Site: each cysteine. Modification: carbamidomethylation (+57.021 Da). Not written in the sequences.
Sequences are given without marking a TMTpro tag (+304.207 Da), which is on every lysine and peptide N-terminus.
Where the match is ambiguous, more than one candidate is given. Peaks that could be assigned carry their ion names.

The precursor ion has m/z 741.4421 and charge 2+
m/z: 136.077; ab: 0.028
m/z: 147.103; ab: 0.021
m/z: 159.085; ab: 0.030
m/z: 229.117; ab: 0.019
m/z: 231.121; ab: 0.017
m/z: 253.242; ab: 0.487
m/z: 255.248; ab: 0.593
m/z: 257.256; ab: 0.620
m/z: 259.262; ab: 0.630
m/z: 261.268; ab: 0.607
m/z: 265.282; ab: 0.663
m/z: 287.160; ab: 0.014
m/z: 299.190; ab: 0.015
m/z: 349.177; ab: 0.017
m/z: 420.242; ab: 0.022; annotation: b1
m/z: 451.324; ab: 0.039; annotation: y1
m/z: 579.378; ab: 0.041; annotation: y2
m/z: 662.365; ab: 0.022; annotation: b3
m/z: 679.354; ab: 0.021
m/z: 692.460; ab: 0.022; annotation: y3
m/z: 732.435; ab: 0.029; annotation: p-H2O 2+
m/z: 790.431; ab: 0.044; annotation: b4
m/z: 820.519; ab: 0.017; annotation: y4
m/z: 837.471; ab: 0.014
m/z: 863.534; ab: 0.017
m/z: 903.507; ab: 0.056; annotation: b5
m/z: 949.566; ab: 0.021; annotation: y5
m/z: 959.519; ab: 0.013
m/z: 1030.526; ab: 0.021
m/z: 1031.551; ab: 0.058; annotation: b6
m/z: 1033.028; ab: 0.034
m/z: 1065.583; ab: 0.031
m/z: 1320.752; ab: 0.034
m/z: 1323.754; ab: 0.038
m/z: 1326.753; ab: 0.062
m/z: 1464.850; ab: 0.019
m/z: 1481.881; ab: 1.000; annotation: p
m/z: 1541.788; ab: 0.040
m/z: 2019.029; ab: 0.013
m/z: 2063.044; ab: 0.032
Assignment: DLEQLQK (prob. 0.90)
Modifications: only the fixed ones | Elemental formula: C53[13C]14H114N12[15N]4O20 | Calculated mass: 1480.8746 Da | Precursor error: -3.4 ppm | Bond coverage: 6 of 6 | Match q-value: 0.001 | Measured neutral mass: 1480.870 Da

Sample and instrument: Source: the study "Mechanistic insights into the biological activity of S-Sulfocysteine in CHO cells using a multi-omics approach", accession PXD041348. The sample was prepared from Cricetulus griseus. Sample details: run type: fraction series; strain: CHO-K1 GS; material: cells; extract: tryptic peptides, high pH reversed-phase fraction; fraction: fraction 2. Enzymatic digestion was performed using trypsin. Spectra from timsTOF Pro.